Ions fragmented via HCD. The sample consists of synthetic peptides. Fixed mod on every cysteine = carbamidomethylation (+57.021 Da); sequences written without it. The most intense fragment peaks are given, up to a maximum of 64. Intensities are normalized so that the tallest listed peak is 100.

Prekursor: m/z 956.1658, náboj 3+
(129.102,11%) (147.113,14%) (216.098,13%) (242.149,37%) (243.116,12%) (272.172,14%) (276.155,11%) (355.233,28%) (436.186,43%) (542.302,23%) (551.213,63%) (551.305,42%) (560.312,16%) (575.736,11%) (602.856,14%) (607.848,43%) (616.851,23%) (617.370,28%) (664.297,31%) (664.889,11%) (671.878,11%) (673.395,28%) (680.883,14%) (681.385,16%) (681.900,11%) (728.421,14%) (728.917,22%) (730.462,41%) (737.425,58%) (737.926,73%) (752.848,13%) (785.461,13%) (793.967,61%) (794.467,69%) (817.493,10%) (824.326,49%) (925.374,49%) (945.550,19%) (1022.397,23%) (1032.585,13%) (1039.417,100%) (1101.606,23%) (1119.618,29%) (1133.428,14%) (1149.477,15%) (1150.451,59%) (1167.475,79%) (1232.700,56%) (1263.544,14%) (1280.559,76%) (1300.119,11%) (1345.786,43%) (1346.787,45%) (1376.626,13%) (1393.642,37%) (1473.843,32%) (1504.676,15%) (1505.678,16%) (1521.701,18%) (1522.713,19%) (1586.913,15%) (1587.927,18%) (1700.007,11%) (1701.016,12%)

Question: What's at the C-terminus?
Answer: K = lysine.

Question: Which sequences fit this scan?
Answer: LYRALLSQSSLLQLLQNTCLDCEK, 0.99

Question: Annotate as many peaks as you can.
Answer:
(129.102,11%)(y1-H2O+) (147.113,14%)(y1+) (216.098,13%)(internal-SQ) (242.149,37%)(internal-LQ) (243.116,12%)(unknown) (272.172,14%)(unknown) (276.155,11%)(y2+) (355.233,28%)(internal-LLQ) (436.186,43%)(y3+) (542.302,23%)(unknown) (551.213,63%)(y4+) (551.305,42%)(b10-H2O++) (560.312,16%)(b10++) (575.736,11%)(unknown) (602.856,14%)(unknown) (607.848,43%)(b11-H2O++) (616.851,23%)(b11++) (617.370,28%)(unknown) (664.297,31%)(y5+) (664.889,11%)(unknown) (671.878,11%)(unknown) (673.395,28%)(b12++) (680.883,14%)(unknown) (681.385,16%)(unknown) (681.900,11%)(unknown) (728.421,14%)(b13-H2O++) (728.917,22%)(b13-NH3++) (730.462,41%)(b6+) (737.425,58%)(b13++) (737.926,73%)(b13++ M+1) (752.848,13%)(y12-NH3++) (785.461,13%)(unknown) (793.967,61%)(b14++) (794.467,69%)(b14++ M+1) (817.493,10%)(b7+) (824.326,49%)(y6+) (925.374,49%)(y7+) (945.550,19%)(b8+) (1022.397,23%)(y8-NH3+) (1032.585,13%)(b9+) (1039.417,100%)(y8+) (1101.606,23%)(b10-H2O+) (1119.618,29%)(b10+) (1133.428,14%)(unknown) (1149.477,15%)(unknown) (1150.451,59%)(y9-NH3+) (1167.475,79%)(y9+) (1232.700,56%)(b11+) (1263.544,14%)(y10-NH3+) (1280.559,76%)(y10+) (1300.119,11%)(unknown) (1345.786,43%)(b12+) (1346.787,45%)(b12+ M+1) (1376.626,13%)(y11-NH3+) (1393.642,37%)(y11+) (1473.843,32%)(b13+) (1504.676,15%)(y12-NH3+) (1505.678,16%)(y12-NH3+ M+1) (1521.701,18%)(y12+) (1522.713,19%)(y12+ M+1) (1586.913,15%)(b14+) (1587.927,18%)(b14+ M+1) (1700.007,11%)(b15+) (1701.016,12%)(b15+ M+1)

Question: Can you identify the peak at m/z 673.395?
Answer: The m/z 673.395 peak is b12++, meaning the first 12 residues (LYRALLSQSSLL), charge 2+.